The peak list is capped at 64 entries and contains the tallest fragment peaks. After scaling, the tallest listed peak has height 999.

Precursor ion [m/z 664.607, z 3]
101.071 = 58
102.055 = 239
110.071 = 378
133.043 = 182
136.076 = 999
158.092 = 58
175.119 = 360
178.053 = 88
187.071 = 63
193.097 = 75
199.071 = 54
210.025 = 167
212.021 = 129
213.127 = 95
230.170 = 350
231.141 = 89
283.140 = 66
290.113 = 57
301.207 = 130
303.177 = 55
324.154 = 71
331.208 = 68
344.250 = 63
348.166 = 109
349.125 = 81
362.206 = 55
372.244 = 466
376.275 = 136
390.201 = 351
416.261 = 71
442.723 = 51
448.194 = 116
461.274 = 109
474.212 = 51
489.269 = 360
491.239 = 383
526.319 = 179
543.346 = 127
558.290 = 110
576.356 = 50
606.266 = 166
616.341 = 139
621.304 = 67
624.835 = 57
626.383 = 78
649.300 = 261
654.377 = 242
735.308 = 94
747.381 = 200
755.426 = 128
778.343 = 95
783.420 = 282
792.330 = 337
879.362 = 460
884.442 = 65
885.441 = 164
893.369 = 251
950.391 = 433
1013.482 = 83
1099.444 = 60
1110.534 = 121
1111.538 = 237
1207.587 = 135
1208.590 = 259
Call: (+229.16)-C(+57.02)VC(+57.02)EDGYSGEDC(+57.02)GVR
Estimated probability: 99%
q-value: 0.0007
Residues whose order the peaks leave open: G13-V14
Fragment ions: 136.076 = imm. Y, 879.362 = y8, 950.391 = b6, 491.239 = y4, 489.269 = b2, 175.119 = y1, 390.201 = b1, 230.170 = cleaved tag, 792.330 = y7, 649.300 = b3, 893.369 = b5, 102.055 = imm. E, 133.043 = imm. C(cam), 606.266 = y5, 461.274 = a2, 778.343 = b4, 735.308 = y6, 331.208 = y3, 621.304 = a3, 187.071 = int(GE), 1099.444 = y10, 158.092 = y1-17, 362.206 = a1, 474.212 = y4-17

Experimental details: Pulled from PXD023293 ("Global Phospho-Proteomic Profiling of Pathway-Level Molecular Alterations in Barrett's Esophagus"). The specimen is from Homo sapiens. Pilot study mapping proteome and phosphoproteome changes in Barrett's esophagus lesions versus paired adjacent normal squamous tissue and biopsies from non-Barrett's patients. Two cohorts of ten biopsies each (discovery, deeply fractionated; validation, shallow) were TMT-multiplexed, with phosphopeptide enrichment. Sample conditions: material: esophageal biopsy; multiplexed: Barrett's esophagus, paired adjacent normal and non-Barrett's control biopsies. The proteins were cleaved with trypsin. Run on Q Exactive HF-X. Peaks come from MaxQuant's processed lists, in which most multiply charged fragments are given as 1+.